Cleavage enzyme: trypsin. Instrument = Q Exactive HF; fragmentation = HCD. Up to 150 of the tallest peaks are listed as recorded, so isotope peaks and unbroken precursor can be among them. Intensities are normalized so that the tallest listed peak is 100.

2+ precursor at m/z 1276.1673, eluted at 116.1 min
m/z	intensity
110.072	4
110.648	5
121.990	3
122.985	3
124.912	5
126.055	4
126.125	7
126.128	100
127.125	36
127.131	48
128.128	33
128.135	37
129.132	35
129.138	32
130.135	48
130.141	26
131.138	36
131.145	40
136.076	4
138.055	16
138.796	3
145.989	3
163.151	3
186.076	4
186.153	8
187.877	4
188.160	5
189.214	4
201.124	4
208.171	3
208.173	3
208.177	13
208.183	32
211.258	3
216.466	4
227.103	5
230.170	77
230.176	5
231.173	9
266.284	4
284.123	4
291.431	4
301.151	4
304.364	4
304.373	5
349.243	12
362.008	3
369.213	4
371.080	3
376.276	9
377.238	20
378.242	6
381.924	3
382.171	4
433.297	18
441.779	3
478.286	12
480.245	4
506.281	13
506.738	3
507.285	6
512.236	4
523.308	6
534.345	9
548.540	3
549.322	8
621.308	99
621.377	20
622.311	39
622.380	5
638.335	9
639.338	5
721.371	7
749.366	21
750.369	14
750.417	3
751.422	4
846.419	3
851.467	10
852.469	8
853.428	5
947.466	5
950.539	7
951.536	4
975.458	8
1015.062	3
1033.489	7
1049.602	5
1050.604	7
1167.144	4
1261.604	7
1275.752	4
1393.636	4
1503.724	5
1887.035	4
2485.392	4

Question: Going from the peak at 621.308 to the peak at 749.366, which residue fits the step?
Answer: For a gap of 128.058, the match is glutamine (Q), with residue mass 128.059.

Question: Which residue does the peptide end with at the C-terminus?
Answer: K (lysine).

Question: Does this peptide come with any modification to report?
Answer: Yes. What should be reported: a TMT 6/10/11-plex tag on the N-terminus and a TMT 6/10/11-plex tag on K19.

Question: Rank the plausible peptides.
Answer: [TMT6plex]-FEDQPEGIDLEVVTESTGK[TMT6plex], very high

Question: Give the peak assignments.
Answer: reporter = 126.13; b3 = 621.31; tag ion = 230.17; reporter = 127.13; reporter = 130.14; reporter = 131.15; b3 isotope = 622.31; reporter = 128.14; reporter = 131.14; reporter = 127.13; reporter = 129.13; reporter = 128.13; reporter = 129.14; reporter = 130.14; b4 = 749.37; b1 = 377.24; y4 = 621.38; y2 = 433.30; b4 isotope = 750.37; b2 = 506.28; a2 = 478.29; a1 = 349.24; y6 = 851.47; tag ion isotope = 231.17; y3 = 534.35; y1 = 376.28; b6 = 975.46; y6 isotope = 852.47; y7 = 950.54; reporter = 126.13; a4 = 721.37; y8 isotope = 1050.60; b2 isotope = 507.29; b1 isotope = 378.24; a6 = 947.47; y8 = 1049.60; y4 isotope = 622.38; PE internal = 227.10; PEG internal = 284.12; VT internal = 201.12; y7 isotope = 951.54; y12-H2O 2+ = 751.42; PEGID internal = 512.24; b5 = 846.42; y5 = 750.42

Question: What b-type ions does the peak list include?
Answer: b1, b2, b3, b4, b5 and b6.

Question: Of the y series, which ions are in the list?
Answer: y1, y2, y3, y4, y5, y6, y7 and y8.